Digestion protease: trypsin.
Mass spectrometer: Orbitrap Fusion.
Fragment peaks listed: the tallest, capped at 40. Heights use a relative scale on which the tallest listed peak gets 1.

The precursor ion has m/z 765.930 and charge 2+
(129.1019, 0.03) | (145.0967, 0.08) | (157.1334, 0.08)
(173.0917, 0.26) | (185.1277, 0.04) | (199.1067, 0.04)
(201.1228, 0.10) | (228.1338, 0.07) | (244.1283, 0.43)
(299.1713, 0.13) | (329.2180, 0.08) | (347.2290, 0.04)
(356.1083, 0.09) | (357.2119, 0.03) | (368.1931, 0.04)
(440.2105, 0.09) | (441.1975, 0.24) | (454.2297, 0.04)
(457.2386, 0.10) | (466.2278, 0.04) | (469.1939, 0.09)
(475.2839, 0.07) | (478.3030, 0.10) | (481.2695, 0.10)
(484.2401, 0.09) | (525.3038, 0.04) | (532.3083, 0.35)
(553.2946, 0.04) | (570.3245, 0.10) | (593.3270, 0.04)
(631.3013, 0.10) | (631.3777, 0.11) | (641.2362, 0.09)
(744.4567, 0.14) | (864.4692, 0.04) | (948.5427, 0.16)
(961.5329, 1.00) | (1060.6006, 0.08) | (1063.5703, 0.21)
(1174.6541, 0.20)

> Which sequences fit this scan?
TAAINVPSALDFIAK
Confidence: high, 99%

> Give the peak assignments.
y1-H2O (129.1019), a2 (145.0967), int. AI-CO (157.1334), b2 (173.0917), int. AI (185.1277), y2-NH3 (201.1228), int. IN (228.1338), b3 (244.1283), int. AIN (299.1713), a4 (329.2180), b4 (357.2119), b5-NH3 (454.2297), y4 (478.3030), y9^2 (481.2695), int. PSALD (484.2401), b6-NH3 (553.2946), b6 (570.3245), y5 (593.3270), y9 (961.5329), y10 (1060.6006), y11 (1174.6541)

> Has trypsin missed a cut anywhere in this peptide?
Zero.

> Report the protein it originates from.
Geranylgeranyl transferase type-2 subunit beta (CHLRE_01g053500v5, A8HNP3), residues 161 to 175.

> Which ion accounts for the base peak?
m/z 961.5329 is y9: the last 9 residues (PSALDFIAK), charge 1+.